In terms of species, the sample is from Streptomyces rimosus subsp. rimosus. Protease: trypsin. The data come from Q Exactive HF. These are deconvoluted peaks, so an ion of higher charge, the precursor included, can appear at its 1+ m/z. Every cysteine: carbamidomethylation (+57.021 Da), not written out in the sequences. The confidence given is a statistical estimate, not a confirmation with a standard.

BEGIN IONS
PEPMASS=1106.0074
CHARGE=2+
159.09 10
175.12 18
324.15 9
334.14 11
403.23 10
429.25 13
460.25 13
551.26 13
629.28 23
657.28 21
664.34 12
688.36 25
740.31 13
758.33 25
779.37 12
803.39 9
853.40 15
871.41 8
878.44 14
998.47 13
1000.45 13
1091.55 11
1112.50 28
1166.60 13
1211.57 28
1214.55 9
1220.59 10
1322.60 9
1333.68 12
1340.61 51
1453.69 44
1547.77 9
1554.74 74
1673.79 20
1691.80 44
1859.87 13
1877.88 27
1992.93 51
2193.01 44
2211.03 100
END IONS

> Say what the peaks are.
{"324.15": "int. WH", "334.14": "b3", "460.25": "y4", "629.28": "a5", "657.28": "b5", "688.36": "y6", "740.31": "b6-H2O", "758.33": "b6", "803.39": "y7", "853.40": "b7-H2O", "871.41": "b7", "1000.45": "b8", "1112.50": "y10", "1211.57": "y11", "1214.55": "b10", "1322.60": "y12-H2O", "1340.61": "y12", "1453.69": "y13", "1554.74": "y14", "1673.79": "y15-H2O", "1691.80": "y15", "1859.87": "y16-H2O", "1877.88": "y16"}

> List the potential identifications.
AFDWHTIEVDGHDVEAVDR
Chance of being right: 99%

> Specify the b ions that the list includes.
b3, b5, b6, b7, b8 and b10.

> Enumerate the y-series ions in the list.
y4, y6, y7, y10, y11, y12, y13, y14, y15 and y16.

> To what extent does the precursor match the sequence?
Using the theoretical m/z of 1106.0087, one obtains an error of -1.2 ppm.